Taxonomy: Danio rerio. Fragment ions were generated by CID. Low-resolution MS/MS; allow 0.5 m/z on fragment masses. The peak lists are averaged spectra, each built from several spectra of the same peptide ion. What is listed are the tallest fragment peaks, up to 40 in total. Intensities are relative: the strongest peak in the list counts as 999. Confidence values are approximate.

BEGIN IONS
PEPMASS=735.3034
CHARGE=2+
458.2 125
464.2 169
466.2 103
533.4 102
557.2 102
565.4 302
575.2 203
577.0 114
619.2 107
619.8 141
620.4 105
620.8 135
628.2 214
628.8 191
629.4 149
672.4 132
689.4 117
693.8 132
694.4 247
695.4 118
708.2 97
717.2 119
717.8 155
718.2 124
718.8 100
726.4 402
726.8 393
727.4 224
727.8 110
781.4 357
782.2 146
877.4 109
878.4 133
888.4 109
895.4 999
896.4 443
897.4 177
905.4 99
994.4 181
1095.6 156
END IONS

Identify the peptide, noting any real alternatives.
VDC[Carbamidomethyl]TVNSETC[Carbamidomethyl]ER, probability 99%

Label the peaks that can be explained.
458.2: b4-H2O | 464.2: y3 | 557.2: b5-H2O | 565.4: y4 | 575.2: b5 | 672.4: b6-NH3 | 689.4: b6 | 694.4: y5 | 695.4: y5 isotope | 726.4: p-H2O++ | 781.4: y6 | 877.4: y7-H2O or a8 | 878.4: y7-NH3 | 888.4: b8-NH3 | 895.4: y7 | 896.4: y7 isotope | 905.4: b8 | 994.4: y8 | 1095.6: y9

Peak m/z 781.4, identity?
You are looking at y6 at m/z 781.4, which corresponds to the last 6 residues (SETCER), charge 1+.

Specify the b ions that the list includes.
b5, b6 and b8.

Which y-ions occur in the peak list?
y3, y4, y5, y6, y7, y8 and y9.

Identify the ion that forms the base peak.
The ion y7 accounts for m/z 895.4: the last 7 residues (NSETCER), charge 1+.